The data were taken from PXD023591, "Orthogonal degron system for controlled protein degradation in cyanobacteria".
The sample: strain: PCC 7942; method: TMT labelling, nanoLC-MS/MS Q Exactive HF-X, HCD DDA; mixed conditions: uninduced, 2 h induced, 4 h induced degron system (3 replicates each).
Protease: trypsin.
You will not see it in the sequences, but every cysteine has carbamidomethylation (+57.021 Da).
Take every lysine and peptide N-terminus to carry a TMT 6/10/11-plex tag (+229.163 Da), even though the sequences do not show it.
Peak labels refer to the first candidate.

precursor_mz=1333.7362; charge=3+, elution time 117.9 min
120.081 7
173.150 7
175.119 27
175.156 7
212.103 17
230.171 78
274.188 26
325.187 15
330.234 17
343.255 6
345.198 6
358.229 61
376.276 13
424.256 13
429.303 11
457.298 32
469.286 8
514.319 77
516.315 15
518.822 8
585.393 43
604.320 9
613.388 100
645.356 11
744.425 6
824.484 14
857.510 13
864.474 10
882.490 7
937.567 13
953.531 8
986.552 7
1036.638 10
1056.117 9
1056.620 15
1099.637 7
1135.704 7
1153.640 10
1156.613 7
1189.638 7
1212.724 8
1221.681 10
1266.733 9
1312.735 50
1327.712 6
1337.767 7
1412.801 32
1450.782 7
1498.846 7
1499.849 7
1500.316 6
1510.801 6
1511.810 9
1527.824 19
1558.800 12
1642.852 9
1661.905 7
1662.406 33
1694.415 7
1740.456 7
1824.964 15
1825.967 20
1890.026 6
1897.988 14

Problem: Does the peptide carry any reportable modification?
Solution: Yes, the peptide has oxidation on M16.

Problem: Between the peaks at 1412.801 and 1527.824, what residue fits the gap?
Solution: The gap amounts to 115.023; the matching residue is aspartate (D) at residue mass 115.027.

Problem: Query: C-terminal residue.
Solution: R (arginine).

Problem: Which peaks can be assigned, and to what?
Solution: {"F immonium": 120.081, "y1+": 175.119, "int(PN)": 212.103, "tag ion": 230.171, "y2+": 274.188, "int(PNI)": 325.187, "a1+": 330.234, "b1+": 358.229, "int(VPNI)": 424.256, "a2+": 429.303, "b2+": 457.298, "b3+": 514.319, "y4+": 516.315, "a4+": 585.393, "b4+": 613.388, "y5+": 645.356, "y6+": 744.425, "b6+": 824.484, "y7+": 857.510, "b7+": 937.567, "y8+": 986.552, "b8+": 1036.638, "b15++": 1056.117, "b15++ isotope": 1056.620, "y9+": 1099.637, "b9+": 1135.704, "y10+": 1212.724, "y12+": 1412.801, "b22++": 1450.782, "y13-NH3+": 1510.801, "y13-NH3+ isotope": 1511.810, "y13+": 1527.824, "y14+": 1642.852, "y16-CH4SO+": 1824.964, "y16-CH4SO+ isotope": 1825.967}

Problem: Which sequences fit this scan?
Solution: QVGVPNIVVFLNKEDM[Oxidation]VDDAELLELVELEVR (very high, 99%)

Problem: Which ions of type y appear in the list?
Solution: y1, y2, y4, y5, y6, y7, y8, y9, y10, y12, y13 and y14.

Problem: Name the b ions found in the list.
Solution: b1, b2, b3, b4, b6, b7, b8, b9, b15 and b22.

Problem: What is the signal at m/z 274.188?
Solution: m/z 274.188 corresponds to y2+, i.e. the last 2 residues (VR), charge 1+.